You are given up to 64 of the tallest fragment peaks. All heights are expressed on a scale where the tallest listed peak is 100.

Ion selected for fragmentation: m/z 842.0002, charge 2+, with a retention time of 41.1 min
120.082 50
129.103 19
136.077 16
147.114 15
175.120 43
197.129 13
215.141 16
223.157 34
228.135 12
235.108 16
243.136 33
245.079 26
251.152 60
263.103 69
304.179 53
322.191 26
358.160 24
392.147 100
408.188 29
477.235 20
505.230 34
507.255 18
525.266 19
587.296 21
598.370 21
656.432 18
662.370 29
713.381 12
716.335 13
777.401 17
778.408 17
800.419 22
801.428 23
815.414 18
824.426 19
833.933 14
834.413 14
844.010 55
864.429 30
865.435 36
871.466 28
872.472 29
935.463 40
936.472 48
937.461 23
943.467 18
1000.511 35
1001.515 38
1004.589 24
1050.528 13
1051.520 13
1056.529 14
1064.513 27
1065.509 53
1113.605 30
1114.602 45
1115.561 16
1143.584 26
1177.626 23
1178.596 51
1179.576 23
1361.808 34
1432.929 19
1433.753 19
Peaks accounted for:
- y(1), 147.11
- y(6), 656.43
- y(9), 1004.59
- y(12), 1361.81
- b(2), 251.15
- b(3), 322.19
- y(1)-H2O, 129.10
- b(3)-H2O, 304.18
- b(8)-H2O, 872.47
- a(2), 223.16
- imm(F), 120.08
Candidate: HLAPFLPNHPVISLK
Assignment confidence: probable, 90%
Elemental formula: C81H127N21O18 | Calculated mass: 1681.9668 Da | Precursor error: +11.3 ppm | Explained intensity: 20% | Bond coverage: 5 of 14 | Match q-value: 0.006 | Species: Homo sapiens
Probably mixed in: FDEILEASDGIM[Oxidation]VAR (2+, m/z 841.42): y(1) 175.12, b(2) 263.10, b(3) 392.15, b(4) 505.23, y(6) 662.37, y(7) 777.40, y(8) 864.43, y(9) 935.46, y(10) 1064.51

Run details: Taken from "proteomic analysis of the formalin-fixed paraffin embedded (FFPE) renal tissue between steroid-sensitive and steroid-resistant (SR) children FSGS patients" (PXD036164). The sample was taken from Homo sapiens. Proteins were digested with trypsin. Acquisition details: instrument Q Exactive HF, fragmentation HCD.